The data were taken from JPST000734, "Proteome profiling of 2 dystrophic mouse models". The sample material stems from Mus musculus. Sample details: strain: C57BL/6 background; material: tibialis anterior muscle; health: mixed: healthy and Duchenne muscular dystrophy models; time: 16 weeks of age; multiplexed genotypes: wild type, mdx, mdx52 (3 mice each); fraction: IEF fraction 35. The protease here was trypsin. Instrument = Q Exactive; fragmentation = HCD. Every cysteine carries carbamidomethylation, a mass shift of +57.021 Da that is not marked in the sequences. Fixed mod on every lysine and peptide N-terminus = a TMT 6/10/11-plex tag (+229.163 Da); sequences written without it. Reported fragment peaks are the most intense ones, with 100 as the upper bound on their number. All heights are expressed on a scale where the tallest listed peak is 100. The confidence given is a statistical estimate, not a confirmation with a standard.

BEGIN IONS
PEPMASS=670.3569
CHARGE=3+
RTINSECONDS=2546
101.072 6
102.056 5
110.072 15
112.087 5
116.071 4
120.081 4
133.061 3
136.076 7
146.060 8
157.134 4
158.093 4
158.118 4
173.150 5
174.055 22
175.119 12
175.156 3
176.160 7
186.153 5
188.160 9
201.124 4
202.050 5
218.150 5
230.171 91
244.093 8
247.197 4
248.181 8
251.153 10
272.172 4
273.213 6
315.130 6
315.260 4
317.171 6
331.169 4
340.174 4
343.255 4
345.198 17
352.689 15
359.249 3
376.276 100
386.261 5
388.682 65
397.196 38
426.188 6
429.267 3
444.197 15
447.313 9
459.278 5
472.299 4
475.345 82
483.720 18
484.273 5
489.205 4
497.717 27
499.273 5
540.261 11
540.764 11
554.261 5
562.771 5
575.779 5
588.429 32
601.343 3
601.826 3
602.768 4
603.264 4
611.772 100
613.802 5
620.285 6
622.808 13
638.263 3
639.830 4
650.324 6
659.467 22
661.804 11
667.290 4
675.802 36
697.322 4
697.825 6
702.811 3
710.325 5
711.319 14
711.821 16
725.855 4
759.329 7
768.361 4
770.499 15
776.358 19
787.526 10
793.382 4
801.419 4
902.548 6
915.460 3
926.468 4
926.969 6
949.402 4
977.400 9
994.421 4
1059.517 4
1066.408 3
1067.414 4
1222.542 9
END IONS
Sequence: DRCDW[Dioxidation]IDQAIVK (prob. 90%)
Elemental formula: C81[13C]8H143N21[15N]2O27S; Theoretical neutral mass: 2008.0454 Da; Error: +1.7 ppm; Matched intensity: 63%; Backbone bonds with an ion: 11 of 11; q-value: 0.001; Protein match: Dystonin (Dst, Q91ZU6); Residues: 4657-4668; Taxon: Mus musculus; Order not shown by the fragments: none
Interpreted peaks: {"immonium Q": 101.072, "immonium R-NH3": 112.087, "cleaved tag": 230.171, "internal-DQ": 244.093, "b2(2+)": 251.153, "internal-DQA": 315.130, "b3(2+)": 331.169, "b1": 345.198, "y1-NH3": 359.249, "y1": 376.276, "b4(2+)": 388.682, "y2": 475.345, "b2-NH3": 484.273, "b5-NH3(2+)": 489.205, "b5(2+)": 497.717, "b6(2+)": 554.261, "y3": 588.429, "b7-H2O(2+)": 602.768, "b7-NH3(2+)": 603.264, "b7(2+)": 611.772, "y4": 659.467, "b8-NH3(2+)": 667.290, "b8(2+)": 675.802, "b9-NH3(2+)": 702.811, "b9(2+)": 711.319, "b9(2+) isotope": 711.821, "b4-NH3": 759.329, "y5-NH3": 770.499, "b4": 776.358, "y5": 787.526, "y6": 902.548, "b5-NH3": 977.400, "b5": 994.421, "b7": 1222.542}